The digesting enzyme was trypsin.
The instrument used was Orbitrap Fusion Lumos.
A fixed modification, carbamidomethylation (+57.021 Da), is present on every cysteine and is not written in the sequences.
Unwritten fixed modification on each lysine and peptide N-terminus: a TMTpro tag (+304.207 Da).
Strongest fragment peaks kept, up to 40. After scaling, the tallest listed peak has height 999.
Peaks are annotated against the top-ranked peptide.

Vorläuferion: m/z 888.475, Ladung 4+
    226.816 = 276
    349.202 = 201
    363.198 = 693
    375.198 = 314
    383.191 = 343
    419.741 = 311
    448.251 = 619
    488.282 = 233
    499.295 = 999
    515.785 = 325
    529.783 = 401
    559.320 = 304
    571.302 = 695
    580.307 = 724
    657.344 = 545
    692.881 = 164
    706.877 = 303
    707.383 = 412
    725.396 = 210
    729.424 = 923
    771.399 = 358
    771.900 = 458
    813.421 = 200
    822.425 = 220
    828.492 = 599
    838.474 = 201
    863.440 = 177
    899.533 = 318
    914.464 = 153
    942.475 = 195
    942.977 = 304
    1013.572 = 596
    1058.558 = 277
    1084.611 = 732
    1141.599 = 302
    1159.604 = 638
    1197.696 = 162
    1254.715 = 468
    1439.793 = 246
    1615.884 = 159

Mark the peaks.
y3 +AER at 375.198, y4 +I at 488.282, y5 +A at 559.320, y7 +GL at 729.424, y8 +V at 828.492, y9 +A at 899.533, y10 +N at 1013.572, y11 +A at 1084.611, y12 +L at 1197.696, y13 +G at 1254.715, y15 +GQ at 1439.793, b2 +GH at 499.295, b4 +PE at 725.396, b4++ at 363.198, b5 +I at 838.474, b5++ at 419.741, b6++ +G at 448.251, b7 +Y at 1058.558, b7++ at 529.783, b8 +T at 1159.604, b8++ at 580.307, b10++ +PG at 657.344, b11++ +V at 706.877, b12++ +E at 771.399, b4-H2O at 707.383, b8-H2O at 1141.599, b8-H2O++ at 571.302, b14-H2O++ at 863.440, b16-H2O++ at 942.475, internal-PGVE at 383.191, b12++ 13C at 771.900, b16-H2O++ 13C at 942.977

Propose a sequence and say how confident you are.
GHPEIGYTPGVETTTGPLGQGLANAVGLAIAER
Match probability: 0.99
Alternatives: n/a